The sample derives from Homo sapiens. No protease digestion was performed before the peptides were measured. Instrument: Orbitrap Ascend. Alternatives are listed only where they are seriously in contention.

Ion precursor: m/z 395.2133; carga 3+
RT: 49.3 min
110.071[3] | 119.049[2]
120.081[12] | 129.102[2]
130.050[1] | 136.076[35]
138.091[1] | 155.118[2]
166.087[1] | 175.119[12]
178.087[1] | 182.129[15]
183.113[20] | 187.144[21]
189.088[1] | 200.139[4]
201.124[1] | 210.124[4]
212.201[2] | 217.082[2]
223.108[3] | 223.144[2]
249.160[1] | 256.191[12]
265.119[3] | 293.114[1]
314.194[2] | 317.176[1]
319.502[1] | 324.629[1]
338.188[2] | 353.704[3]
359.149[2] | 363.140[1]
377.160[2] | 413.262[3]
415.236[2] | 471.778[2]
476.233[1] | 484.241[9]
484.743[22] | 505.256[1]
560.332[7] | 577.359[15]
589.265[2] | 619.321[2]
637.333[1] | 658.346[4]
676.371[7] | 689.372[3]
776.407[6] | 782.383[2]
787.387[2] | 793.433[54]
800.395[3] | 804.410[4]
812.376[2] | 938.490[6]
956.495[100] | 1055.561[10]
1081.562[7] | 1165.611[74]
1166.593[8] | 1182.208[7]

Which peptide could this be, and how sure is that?
QVYSEFVRR (confidence 0.99)

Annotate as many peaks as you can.
y7+ 956.495 | y6+ 793.433 | immonium Y 136.076 | y4+ 577.359 | y1+ 175.119 | immonium F 120.081 | y8+ 1055.561 | y4-NH3+ 560.332 | y7-H2O+ 938.490 | y6-NH3+ 776.407 | b2-H2O+ 210.124 | a2+ 200.139 | y5++ 353.704 | y3-NH3+ 413.262 | y5-NH3+ 689.372 | b5-H2O+ 589.265 | y2-NH3+ 314.194 | SE internal 217.082 | SE-CO internal 189.088 | b8++ 505.256 | y7+++ 319.502